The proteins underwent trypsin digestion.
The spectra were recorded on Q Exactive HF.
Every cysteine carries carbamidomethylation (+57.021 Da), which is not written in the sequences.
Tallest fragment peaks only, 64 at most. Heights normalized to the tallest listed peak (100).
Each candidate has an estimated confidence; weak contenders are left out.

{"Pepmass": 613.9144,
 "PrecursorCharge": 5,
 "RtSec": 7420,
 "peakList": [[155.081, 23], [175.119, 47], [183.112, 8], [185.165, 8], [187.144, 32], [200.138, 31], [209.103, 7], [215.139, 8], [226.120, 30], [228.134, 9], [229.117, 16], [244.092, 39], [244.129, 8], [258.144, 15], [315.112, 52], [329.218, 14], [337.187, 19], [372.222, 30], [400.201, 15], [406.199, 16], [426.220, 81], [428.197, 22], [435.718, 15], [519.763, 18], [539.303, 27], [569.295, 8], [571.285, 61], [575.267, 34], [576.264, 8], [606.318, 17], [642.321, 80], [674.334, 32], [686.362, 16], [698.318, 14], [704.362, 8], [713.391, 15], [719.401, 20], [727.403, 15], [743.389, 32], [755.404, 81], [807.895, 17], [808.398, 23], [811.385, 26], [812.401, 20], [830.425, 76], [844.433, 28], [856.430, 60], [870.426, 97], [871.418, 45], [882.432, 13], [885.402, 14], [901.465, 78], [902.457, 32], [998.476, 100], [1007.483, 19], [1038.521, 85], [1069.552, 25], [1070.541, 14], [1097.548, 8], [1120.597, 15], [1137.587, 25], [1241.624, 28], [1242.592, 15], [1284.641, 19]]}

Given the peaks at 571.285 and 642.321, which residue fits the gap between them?
Taking the difference yields 71.036, in agreement with alanine (A), residue mass 71.037.

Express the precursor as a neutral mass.
Taking the proton mass 1.00728 off the m/z and then multiplying by 5 gives 3064.536 Da.

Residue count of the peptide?
Its length is 29 residues.

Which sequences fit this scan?
GLRDEALDQVSGIPGCIFVHASGFIGGHR
Est. probability: 0.99

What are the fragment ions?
{"155.081": "internal PG", "175.119": "y1", "200.138": "internal QV-CO", "209.103": "internal HA", "226.120": "internal VSG-H2O", "228.134": "internal QV", "229.117": "internal LD", "244.092": "internal DQ", "244.129": "internal VSG", "258.144": "internal SGI", "315.112": "internal PGC", "426.220": "y4", "428.197": "internal IPGC", "435.718": "b8^2", "519.763": "y10^2", "539.303": "y5", "569.295": "y11^2", "571.285": "b5", "642.321": "b6", "674.334": "internal PGCIFV", "686.362": "y6", "727.403": "a7", "743.389": "y7", "755.404": "b7", "807.895": "y15^2", "808.398": "y15^2 iso1", "812.401": "y8-H2O", "830.425": "y8", "856.430": "y16^2", "870.426": "b8", "882.432": "b17-H2O^2", "901.465": "y9", "998.476": "b9", "1038.521": "y10", "1069.552": "a10", "1097.548": "b10", "1137.587": "y11", "1241.624": "b12", "1284.641": "y12"}